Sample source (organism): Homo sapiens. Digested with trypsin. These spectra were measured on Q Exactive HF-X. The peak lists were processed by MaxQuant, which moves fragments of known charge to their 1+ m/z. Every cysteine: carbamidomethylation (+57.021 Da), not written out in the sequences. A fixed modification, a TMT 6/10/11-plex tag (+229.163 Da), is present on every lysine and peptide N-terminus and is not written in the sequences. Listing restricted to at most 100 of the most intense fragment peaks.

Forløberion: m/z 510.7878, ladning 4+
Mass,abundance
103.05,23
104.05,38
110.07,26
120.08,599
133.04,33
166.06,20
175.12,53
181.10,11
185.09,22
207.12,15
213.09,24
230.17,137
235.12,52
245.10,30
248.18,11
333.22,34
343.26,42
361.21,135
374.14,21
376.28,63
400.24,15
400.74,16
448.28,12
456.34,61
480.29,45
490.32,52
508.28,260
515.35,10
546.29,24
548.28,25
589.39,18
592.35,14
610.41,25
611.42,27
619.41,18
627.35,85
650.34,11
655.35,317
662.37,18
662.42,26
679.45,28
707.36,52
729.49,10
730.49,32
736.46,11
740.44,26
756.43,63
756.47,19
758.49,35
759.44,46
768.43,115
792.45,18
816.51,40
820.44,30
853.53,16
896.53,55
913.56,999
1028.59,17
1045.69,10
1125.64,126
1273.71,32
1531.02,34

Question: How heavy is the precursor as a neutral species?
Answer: 2039.122 Da = 4 × (m/z − 1.00728).

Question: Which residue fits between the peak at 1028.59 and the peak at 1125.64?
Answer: The distance between the peaks is 97.05, which fits the residue mass of proline (P), 97.05.

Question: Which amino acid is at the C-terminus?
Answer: Arginine, i.e. R.

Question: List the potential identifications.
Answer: {"MFFLFPDPHFKR": "almost certain, 99%"}

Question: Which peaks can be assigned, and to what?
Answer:
104.05 immonium M
110.07 immonium H
120.08 immonium F
175.12 y1
185.09 int PD-CO
207.12 int PH-CO
213.09 int PD
230.17 intact tag
235.12 int PH
333.22 a1
361.21 b1
400.24 y4-NH3++
480.29 a2
508.28 b2
515.35 y2-NH3
627.35 a3
655.35 b3
662.42 y3-NH3
679.45 y3
740.44 a4
768.43 b4
816.51 y4
896.53 y5-NH3
913.56 y5
1028.59 y6
1125.64 y7

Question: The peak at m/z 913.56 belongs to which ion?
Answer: The identity of the m/z 913.56 peak is y5: the last 5 residues (PHFKR), charge 1+.

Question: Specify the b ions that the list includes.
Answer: b1, b2, b3 and b4.